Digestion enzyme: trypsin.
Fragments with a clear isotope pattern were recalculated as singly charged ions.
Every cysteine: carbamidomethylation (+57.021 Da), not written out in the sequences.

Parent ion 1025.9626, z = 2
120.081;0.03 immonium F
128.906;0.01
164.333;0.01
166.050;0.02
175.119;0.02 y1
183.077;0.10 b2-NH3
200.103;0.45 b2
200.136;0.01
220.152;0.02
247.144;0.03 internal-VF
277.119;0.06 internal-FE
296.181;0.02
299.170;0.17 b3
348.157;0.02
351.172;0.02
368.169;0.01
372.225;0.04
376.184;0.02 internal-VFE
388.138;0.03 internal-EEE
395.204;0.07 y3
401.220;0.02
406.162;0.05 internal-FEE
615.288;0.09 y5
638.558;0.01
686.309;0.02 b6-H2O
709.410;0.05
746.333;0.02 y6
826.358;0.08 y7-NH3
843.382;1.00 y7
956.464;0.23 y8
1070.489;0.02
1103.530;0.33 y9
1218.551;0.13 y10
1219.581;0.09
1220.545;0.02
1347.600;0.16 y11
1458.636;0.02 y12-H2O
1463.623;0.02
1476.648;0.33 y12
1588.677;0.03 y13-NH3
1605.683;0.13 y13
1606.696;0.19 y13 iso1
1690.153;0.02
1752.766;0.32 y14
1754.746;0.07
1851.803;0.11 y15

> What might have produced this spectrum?
#1 AQVFEEEDFLPMGYGYR - 99%